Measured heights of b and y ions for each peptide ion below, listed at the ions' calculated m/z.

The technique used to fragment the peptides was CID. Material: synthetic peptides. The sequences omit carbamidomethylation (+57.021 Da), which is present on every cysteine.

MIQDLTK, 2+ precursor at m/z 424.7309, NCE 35
147.113 1 y_1
245.132 23 b_2
248.160 2 y_2
302.669 1 y_5 2+
359.211 1 y_6 2+
361.245 2 y_3
373.190 4 b_3
476.271 9 y_4
488.217 2 b_4
601.301 1 b_5
604.330 100 y_5
702.349 2 b_6
717.414 22 y_6

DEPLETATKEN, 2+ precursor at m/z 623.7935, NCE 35
245.077 11 b_2
262.103 3 y_2
332.169 1 y_6 2+
342.130 2 b_3
390.198 5 y_3
453.232 1 y_8 2+
455.214 3 b_4
491.246 7 y_4
493.245 49 b_9 2+
501.759 100 y_9 2+
557.767 24 b_10 2+
562.283 6 y_5
566.280 3 y_10 2+
584.256 10 b_5
663.331 13 y_6
685.304 6 b_6
756.341 6 b_7
792.373 8 y_7
857.389 10 b_8
905.457 2 y_8
985.484 27 b_9
1002.510 15 y_9
1114.526 17 b_10
1131.553 1 y_10

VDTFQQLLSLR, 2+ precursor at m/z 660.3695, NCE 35
215.103 3 b_2
288.203 16 y_2
301.205 1 y_5 2+
316.150 7 b_3
365.235 1 y_6 2+
375.235 100 y_3
429.264 4 y_7 2+
463.219 4 b_4
488.319 52 y_4
502.798 5 y_8 2+
553.322 40 y_9 2+
591.277 11 b_5
601.403 33 y_5
610.835 2 y_10 2+
719.336 11 b_6
729.462 42 y_6
832.420 21 b_7
857.520 41 y_7
945.504 47 b_8
1004.589 13 y_8
1032.536 6 b_9
1105.636 9 y_9
1145.620 4 b_10
1220.663 2 y_10

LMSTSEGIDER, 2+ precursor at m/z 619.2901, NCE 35
175.119 1 y_1
245.132 14 b_2
295.151 1 y_5 2+
304.162 16 y_2
332.164 6 b_3
403.188 2 y_7 2+
419.188 21 y_3
433.212 3 b_4
453.712 1 y_8 2+
497.228 8 y_9 2+
520.244 5 b_5
532.273 5 y_4
562.748 11 y_10 2+
589.294 31 y_5
649.286 7 b_6
706.308 3 b_7
718.337 18 y_6
805.369 23 y_7
819.392 7 b_8
906.416 16 y_8
934.419 14 b_9
993.448 100 y_9
1063.461 2 b_10
1124.489 2 y_10

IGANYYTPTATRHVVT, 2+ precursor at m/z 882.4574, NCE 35
318.202 1 y_3
356.193 1 b_4
442.751 1 y_8 2+
455.261 1 y_4
491.277 2 y_9 2+
519.256 4 b_5
541.801 1 y_10 2+
611.362 5 y_5
623.333 1 y_11 2+
655.330 1 b_12 2+
682.320 5 b_6
704.865 2 y_12 2+
712.410 6 y_6
723.860 20 b_13 2+
761.886 7 y_13 2+
773.394 70 b_14 2+
783.367 8 b_7
783.447 8 y_7
797.405 5 y_14 2+
822.928 100 b_15 2+
825.915 7 y_15 2+
981.468 61 b_9
981.548 61 y_9
1052.505 2 b_10
1082.595 38 y_10
1153.552 1 b_11
1245.659 19 y_11
1309.654 3 b_12
1408.722 4 y_12
1446.712 2 b_13
1522.765 1 y_13
1545.781 1 b_14

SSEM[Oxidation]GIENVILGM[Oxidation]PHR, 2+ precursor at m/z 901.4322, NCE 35
304.114 1 b_3
312.178 2 y_2
409.231 64 y_3
451.149 3 b_4
508.171 3 b_5
556.266 13 y_4
591.308 2 y_10 2+
613.287 100 y_5
621.255 10 b_6
676.361 5 y_12 2+
726.372 86 y_6
750.297 27 b_7
814.376 11 b_15 2+
814.400 11 y_14 2+
839.456 85 y_7
857.916 13 y_15 2+
864.340 10 b_8
938.524 18 y_8
963.409 32 b_9
1052.567 41 y_9
1076.493 27 b_10
1181.609 53 y_10
1189.577 29 b_11
1246.598 9 b_12
1294.694 6 y_11
1351.715 13 y_12
1393.634 26 b_13
1490.687 1 b_14
1498.750 1 y_13
1627.745 13 b_15
1627.793 13 y_14

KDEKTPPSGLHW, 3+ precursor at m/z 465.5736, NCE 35
187.090 6 b_3 2+
205.097 32 y_1
228.124 1 y_3 2+
244.129 15 b_2
251.137 2 b_4 2+
300.150 3 y_5 2+
342.156 9 y_2
348.677 10 y_6 2+
350.187 7 b_6 2+
373.172 10 b_3
397.203 77 y_7 2+
398.714 8 b_7 2+
442.230 7 b_8 2+
501.267 31 b_4
511.775 9 y_9 2+
512.262 10 y_4
527.282 7 b_10 2+
576.296 25 y_10 2+
595.812 80 b_11 2+
599.294 12 y_5
602.314 12 b_5
633.809 100 y_11 2+
696.346 32 y_6
699.367 1 b_6
793.399 22 y_7
796.420 1 b_7
883.452 1 b_8
894.447 4 y_8
940.473 1 b_9
1022.542 1 y_9
1053.557 1 b_10
1151.584 1 y_10

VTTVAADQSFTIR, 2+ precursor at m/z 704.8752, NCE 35
201.123 1 b_2
288.203 11 y_2
302.171 2 b_3
389.251 47 y_3
401.239 9 b_4
433.722 1 y_7 2+
469.241 1 y_8 2+
472.277 13 b_5
504.759 6 y_9 2+
536.319 38 y_4
543.314 11 b_6
554.293 6 y_10 2+
604.817 38 y_11 2+
623.351 44 y_5
655.341 8 y_12 2+
658.341 12 b_7
751.410 30 y_6
786.399 13 b_8
866.437 78 y_7
873.431 14 b_9
937.474 95 y_8
1008.511 100 y_9
1020.500 14 b_10
1107.579 13 y_10
1121.547 4 b_11
1208.627 8 y_11
1234.631 7 b_12
1309.675 1 y_12

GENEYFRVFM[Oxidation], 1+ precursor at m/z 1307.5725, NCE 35
412.190 1 y_3
430.157 1 b_4
568.291 2 y_4
593.220 3 b_5
715.360 2 y_5
740.289 4 b_6
878.423 27 y_6
896.390 35 b_7
995.458 19 b_8
1007.466 5 y_7
1121.508 86 y_8
1142.526 100 b_9
1250.551 2 y_9

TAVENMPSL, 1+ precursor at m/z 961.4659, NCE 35
272.160 1 b_3
316.187 8 y_3
401.203 3 b_4
447.227 8 y_4
515.246 3 b_5
561.270 3 y_5
646.286 100 b_6
690.313 5 y_6
743.339 4 b_7
789.381 10 y_7
830.371 14 b_8
860.418 1 y_8

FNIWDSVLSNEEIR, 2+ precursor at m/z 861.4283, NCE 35
262.119 9 b_2
288.203 7 y_2
375.203 9 b_3
417.246 7 y_3
523.777 1 y_9 2+
546.288 11 y_4
561.282 10 b_4
581.291 1 y_10 2+
660.331 30 y_5
674.331 4 y_11 2+
676.309 12 b_5
730.873 10 y_12 2+
747.363 100 y_6
763.341 6 b_6
787.894 1 y_13 2+
860.447 1 y_7
862.409 1 b_7
959.516 22 y_8
975.493 23 b_8
1046.548 35 y_9
1062.526 7 b_9
1161.575 42 y_10
1176.568 3 b_10
1305.611 5 b_11
1347.654 37 y_11
1434.654 4 b_12
1460.738 5 y_12
1547.738 6 b_13
1574.781 1 y_13